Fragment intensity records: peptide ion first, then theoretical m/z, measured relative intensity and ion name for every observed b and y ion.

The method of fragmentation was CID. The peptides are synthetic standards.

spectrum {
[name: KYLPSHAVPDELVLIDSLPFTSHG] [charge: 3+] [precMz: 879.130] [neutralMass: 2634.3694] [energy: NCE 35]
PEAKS
292.17,1 b2
300.13,2 y3
323.15,1 y6²⁺
399.22,1 b7²⁺
401.18,3 y4
405.25,1 b3
423.21,1 y8²⁺
497.28,2 b9²⁺
502.30,1 b4
537.27,1 y10²⁺
548.25,2 y5
589.33,1 b5
593.81,2 y11²⁺
619.31,3 b11²⁺
643.34,1 y12²⁺
645.30,78 y6
675.86,12 b12²⁺
725.39,30 b13²⁺
726.39,27 b6
758.38,22 y7
764.41,7 y14²⁺
781.93,60 b14²⁺
797.43,10 b7
821.92,8 y15²⁺
838.47,76 b15²⁺
845.42,22 y8
870.45,7 y16²⁺
895.99,14 b16²⁺
896.50,22 b8
919.98,2 y17²⁺
939.50,18 b17²⁺
955.50,3 y18²⁺
960.44,38 y9
993.55,2 b9
996.05,100 b18²⁺
1024.03,1 y19²⁺
1044.57,5 b19²⁺
1067.54,2 y20²⁺
1073.53,32 y10
1108.58,3 b10
1118.11,4 b20²⁺
1168.63,5 b21²⁺
1172.61,1 y22²⁺
1186.61,19 y11
1237.62,1 b11
1254.14,7 y23²⁺
1280.68,1 b23²⁺
1285.68,4 y12
1350.71,3 b12
1398.76,2 y13
1449.77,3 b13
1527.81,1 y14
1562.86,1 b14
1739.89,1 y16
1991.08,1 b18
}

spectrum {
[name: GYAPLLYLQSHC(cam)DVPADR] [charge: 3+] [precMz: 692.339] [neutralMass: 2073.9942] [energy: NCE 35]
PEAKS
221.09,11 b2
279.16,1 y5²⁺
290.15,1 y2
292.13,18 b3
361.18,1 y3
389.18,1 b4
416.68,1 y7²⁺
458.24,24 y4
485.21,6 y8²⁺
502.27,5 b5
528.73,10 y9²⁺
557.30,6 y5
592.76,9 y10²⁺
615.35,23 b6
622.33,1 b11²⁺
649.30,29 y11²⁺
672.33,2 y6
730.83,74 y12²⁺
778.41,8 b7
832.36,3 y7
857.92,1 b15²⁺
891.50,5 b8
893.44,100 b16²⁺
927.96,77 y16²⁺
950.95,1 b17²⁺
969.42,1 y8
1019.56,3 b9
1056.45,1 y9
1106.59,1 b10
1243.65,1 b11
}

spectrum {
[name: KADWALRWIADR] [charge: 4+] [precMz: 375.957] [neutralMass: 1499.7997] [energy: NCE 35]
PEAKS
158.09,1 b3²⁺
175.12,4 y1
181.10,2 y3²⁺
200.14,1 b2
237.64,2 y4²⁺
251.13,4 b4²⁺
272.82,25 y6³⁺
281.16,1 b7³⁺
286.64,15 b5²⁺
290.15,5 y2
310.52,6 y7³⁺
315.17,1 b3
334.19,5 y8³⁺
343.19,4 b6²⁺
343.19,4 b8³⁺
361.18,22 y3
380.88,2 b9³⁺
404.56,3 b10³⁺
408.73,5 y6²⁺
421.24,1 b7²⁺
434.56,1 y10³⁺
442.90,9 b11³⁺
458.24,4 y11³⁺
465.27,100 y7²⁺
474.27,2 y4
500.79,6 y8²⁺
501.25,7 b4
514.28,6 b8²⁺
570.82,6 b9²⁺
572.28,5 b5
606.34,1 b10²⁺
651.34,1 y10²⁺
660.35,1 y5
663.85,1 b11²⁺
685.37,1 b6
}

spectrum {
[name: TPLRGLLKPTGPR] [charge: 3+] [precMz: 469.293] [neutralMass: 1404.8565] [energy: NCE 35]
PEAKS
136.59,1 y2²⁺
165.10,1 y3²⁺
175.12,2 y1
199.11,2 b2
234.65,1 b4²⁺
263.16,1 b5²⁺
264.15,38 y5²⁺
272.17,1 y2
312.19,1 b3
319.70,3 b6²⁺
328.20,5 y6²⁺
329.19,9 y3
376.24,2 b7²⁺
384.74,1 y7²⁺
430.24,17 y4
440.29,22 b8²⁺
441.28,5 y8²⁺
488.82,5 b9²⁺
525.31,1 b5
527.29,100 y5
539.34,1 b10²⁺
547.84,1 y10²⁺
604.39,5 y11²⁺
616.38,1 b12²⁺
638.40,11 b6
652.91,2 y12²⁺
655.39,4 y6
751.48,52 b7
768.47,2 y7
879.58,19 b8
881.56,2 y8
976.63,1 b9
1077.68,1 b10
}

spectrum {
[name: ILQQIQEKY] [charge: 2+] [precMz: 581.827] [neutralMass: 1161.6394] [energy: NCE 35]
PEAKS
182.08,11 y1
227.18,30 b2
284.14,1 y4²⁺
310.18,38 y2
340.68,1 y5²⁺
355.23,28 b3
404.71,1 y6²⁺
439.22,36 y3
468.74,76 y7²⁺
483.29,38 b4
491.29,38 b8²⁺
525.28,22 y8²⁺
567.28,51 y4
596.38,62 b5
680.36,34 y5
724.44,39 b6
808.42,61 y6
853.48,67 b7
936.48,100 y7
981.57,33 b8
1049.56,11 y8
}

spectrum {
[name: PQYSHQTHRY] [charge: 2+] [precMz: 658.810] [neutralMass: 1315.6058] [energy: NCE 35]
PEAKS
226.12,26 b2
338.18,23 y2
371.17,1 b6²⁺
389.18,20 b3
421.21,5 y6²⁺
464.72,3 y7²⁺
475.24,29 y3
476.21,14 b4
490.22,1 b8²⁺
546.25,47 y8²⁺
568.27,100 b9²⁺
576.29,44 y4
610.28,10 y9²⁺
613.27,19 b5
704.35,37 y5
741.33,18 b6
841.41,33 y6
842.38,23 b7
928.44,54 y7
979.44,9 b8
1091.50,53 y8
1219.56,4 y9
}

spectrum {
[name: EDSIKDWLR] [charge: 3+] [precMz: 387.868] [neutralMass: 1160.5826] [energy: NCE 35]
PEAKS
144.61,1 y2²⁺
175.12,17 y1
237.64,9 y3²⁺
245.08,7 b2
287.15,1 b5²⁺
288.20,59 y2
295.16,26 y4²⁺
332.11,1 b3
359.21,100 y5²⁺
415.75,16 y6²⁺
437.70,1 b7²⁺
445.19,1 b4
474.28,24 y3
494.24,1 b8²⁺
516.78,22 y8²⁺
573.29,3 b5
589.31,7 y4
688.31,1 b6
717.40,1 y5
874.39,1 b7
}

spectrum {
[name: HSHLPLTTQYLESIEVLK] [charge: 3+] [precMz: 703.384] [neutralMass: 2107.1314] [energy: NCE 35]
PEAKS
225.10,2 b2
238.12,1 b4²⁺
260.20,5 y2
286.65,3 b5²⁺
301.20,1 y5²⁺
343.19,4 b6²⁺
359.27,3 y3
362.16,3 b3
409.24,4 y7²⁺
475.24,7 b4
488.31,16 y4
508.27,18 b9²⁺
547.31,5 y9²⁺
572.29,12 b5
589.80,59 b10²⁺
601.39,9 y5
611.34,14 y10²⁺
646.34,61 b11²⁺
661.86,12 y11²⁺
685.38,100 b6
688.42,29 y6
712.39,2 y12²⁺
754.38,19 b13²⁺
768.93,5 y13²⁺
810.92,11 b14²⁺
817.46,36 y14²⁺
817.47,36 y7
874.00,3 y15²⁺
875.44,19 b15²⁺
924.98,23 b16²⁺
930.55,20 y8
942.53,4 y16²⁺
981.52,25 b17²⁺
1015.53,5 b9
1093.61,15 y9
1178.60,9 b10
1221.67,2 y10
1291.68,3 b11
1322.72,1 y11
1423.77,1 y12
1536.85,1 y13
}

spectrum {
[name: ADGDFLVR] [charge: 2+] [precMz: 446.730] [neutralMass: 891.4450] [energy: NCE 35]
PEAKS
175.12,31 y1
187.07,30 b2
244.09,5 b3
267.67,1 y4²⁺
274.19,41 y2
325.19,1 y5²⁺
353.70,2 y6²⁺
359.12,20 b4
387.27,58 y3
411.21,10 y7²⁺
506.19,15 b5
534.34,81 y4
619.27,14 b6
649.37,11 y5
706.39,100 y6
718.34,18 b7
821.42,9 y7
}

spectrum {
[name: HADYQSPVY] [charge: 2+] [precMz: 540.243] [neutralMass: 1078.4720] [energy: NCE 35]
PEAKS
182.08,31 y1
209.10,1 b2
244.10,1 b4²⁺
281.15,2 y2
308.13,1 b5²⁺
324.13,1 b3
351.65,1 b6²⁺
378.20,51 y3
400.17,16 b7²⁺
449.71,58 b8²⁺
465.23,26 y4
487.19,2 b4
593.29,2 y5
615.25,33 b5
702.28,67 b6
756.36,1 y6
799.34,2 b7
871.38,1 y7
898.41,100 b8
942.42,1 y8
}